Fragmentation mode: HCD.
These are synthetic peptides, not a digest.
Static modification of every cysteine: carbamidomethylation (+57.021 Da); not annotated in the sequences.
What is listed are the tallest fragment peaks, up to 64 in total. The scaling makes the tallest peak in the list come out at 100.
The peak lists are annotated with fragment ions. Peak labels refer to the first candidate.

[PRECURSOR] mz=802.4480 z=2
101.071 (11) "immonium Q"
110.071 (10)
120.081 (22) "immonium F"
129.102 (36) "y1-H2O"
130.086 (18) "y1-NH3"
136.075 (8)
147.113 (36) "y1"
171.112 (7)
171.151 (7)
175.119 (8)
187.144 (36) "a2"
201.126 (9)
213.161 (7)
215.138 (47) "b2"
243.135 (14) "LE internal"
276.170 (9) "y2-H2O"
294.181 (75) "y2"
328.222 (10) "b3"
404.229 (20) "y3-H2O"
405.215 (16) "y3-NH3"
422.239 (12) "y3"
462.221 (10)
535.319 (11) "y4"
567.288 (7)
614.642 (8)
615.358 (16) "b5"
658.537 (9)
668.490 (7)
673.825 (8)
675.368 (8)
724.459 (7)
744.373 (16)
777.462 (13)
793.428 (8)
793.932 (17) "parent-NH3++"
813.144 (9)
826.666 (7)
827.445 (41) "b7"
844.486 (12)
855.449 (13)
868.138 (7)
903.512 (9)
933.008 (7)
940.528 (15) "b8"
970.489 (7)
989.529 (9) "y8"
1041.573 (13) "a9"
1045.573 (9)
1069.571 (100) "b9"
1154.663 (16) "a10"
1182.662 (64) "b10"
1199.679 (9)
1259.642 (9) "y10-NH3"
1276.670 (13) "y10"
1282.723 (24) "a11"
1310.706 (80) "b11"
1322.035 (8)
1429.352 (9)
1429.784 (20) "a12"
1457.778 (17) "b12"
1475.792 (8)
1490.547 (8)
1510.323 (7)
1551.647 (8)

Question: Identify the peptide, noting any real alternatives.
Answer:
1) TLIMRPDLELQFK - 99%

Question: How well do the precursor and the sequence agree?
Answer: Error +0.7 ppm vs. calculated m/z 802.4475.

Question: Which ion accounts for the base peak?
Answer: Assignment for m/z 1069.571: b9, i.e. the first 9 residues (TLIMRPDLE), charge 1+.